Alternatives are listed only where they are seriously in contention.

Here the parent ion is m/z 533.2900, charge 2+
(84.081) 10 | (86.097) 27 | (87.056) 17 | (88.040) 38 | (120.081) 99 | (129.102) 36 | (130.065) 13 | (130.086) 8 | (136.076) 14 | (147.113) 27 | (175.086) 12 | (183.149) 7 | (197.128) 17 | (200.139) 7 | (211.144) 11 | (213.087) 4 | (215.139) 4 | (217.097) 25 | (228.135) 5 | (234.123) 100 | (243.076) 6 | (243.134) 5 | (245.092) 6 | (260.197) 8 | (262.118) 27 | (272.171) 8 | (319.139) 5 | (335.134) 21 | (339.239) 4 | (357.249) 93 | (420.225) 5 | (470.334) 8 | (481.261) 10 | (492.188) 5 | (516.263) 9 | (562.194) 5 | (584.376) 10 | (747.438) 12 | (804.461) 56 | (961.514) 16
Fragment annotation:
y1	147.113
y2	260.197
y3	357.249
y4	470.334
y5	584.376
y6	747.438
y7	804.461
b2	262.118
b3	319.139
y1-H2O	129.102
y1-NH3	130.086
y3-H2O	339.239
b2-NH3	245.092
a1	87.056
a2	234.123
int. IP-CO	183.149
int. NI-CO	200.139
int. IP	211.144
int. NI	228.135
int. GYN	335.134
immonium K-NH3	84.081
immonium L/I	86.097
immonium F	120.081
immonium Y	136.076
Rank 1: NFGYNIPLK, 0.99
Monoisotopic mass: 1064.5655 Da | Precursor error: -0.0 ppm | From protein: Proteasome subunit alpha type-3 (PSMA3, P25788) | Organism: Homo sapiens | Neutral mass: 1064.565 Da

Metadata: Material from Homo sapiens was analysed. Conditions of this sample: run type: fraction series; strain: Hep3B; material: cells; health: hepatocellular carcinoma; method: Q Exactive, data-dependent LC-MS/MS; fraction: fraction 9. Frag. method: HCD.